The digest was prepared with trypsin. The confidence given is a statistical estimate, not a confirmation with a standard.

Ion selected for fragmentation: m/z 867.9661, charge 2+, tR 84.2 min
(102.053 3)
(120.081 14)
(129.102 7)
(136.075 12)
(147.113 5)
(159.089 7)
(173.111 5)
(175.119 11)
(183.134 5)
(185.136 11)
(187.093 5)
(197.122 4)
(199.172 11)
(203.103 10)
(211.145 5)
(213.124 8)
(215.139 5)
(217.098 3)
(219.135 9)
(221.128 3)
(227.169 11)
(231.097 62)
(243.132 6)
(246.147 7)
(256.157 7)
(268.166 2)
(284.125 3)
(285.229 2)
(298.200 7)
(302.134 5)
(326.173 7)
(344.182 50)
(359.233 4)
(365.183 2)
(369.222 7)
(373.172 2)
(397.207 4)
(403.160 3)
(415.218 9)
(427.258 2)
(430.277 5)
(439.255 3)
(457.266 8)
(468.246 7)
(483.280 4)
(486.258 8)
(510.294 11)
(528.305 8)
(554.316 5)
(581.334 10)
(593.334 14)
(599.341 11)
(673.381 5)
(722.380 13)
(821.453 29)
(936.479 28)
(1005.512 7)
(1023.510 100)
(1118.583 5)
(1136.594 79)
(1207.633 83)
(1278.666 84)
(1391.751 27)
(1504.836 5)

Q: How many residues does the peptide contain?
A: The peptide is 16 residues long.

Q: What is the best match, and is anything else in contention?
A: TELLAALSDVEYAIAR
Confidence in the match: secure

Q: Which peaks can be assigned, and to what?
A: 1023.510: y9 | 1278.666: y12 | 1207.633: y11 | 1136.594: y10 | 231.097: b2 | 344.182: b3 | 821.453: y7 | 936.479: y8 | 1391.751: y13 | 593.334: y5 | 722.380: y6 | 136.075: immonium Y | 510.294: b5-H2O | 599.341: b6 | 175.119: y1 | 203.103: a2 | 581.334: b6-H2O | 415.218: int(LSDV) | 457.266: b4 | 528.305: b5 | 326.173: b3-H2O | 243.132: int(EL) | 215.139: int(EL-CO) | 302.134: int(SDV) | 430.277: y4 | 1504.836: y14 | 1118.583: y10-H2O | 284.125: int(SDV-H2O) | 439.255: b4-H2O | 427.258: int(ELLA)

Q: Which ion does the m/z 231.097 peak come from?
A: The peak at m/z 231.097 is the ion b2, which here means the first 2 residues (TE), charge 1+.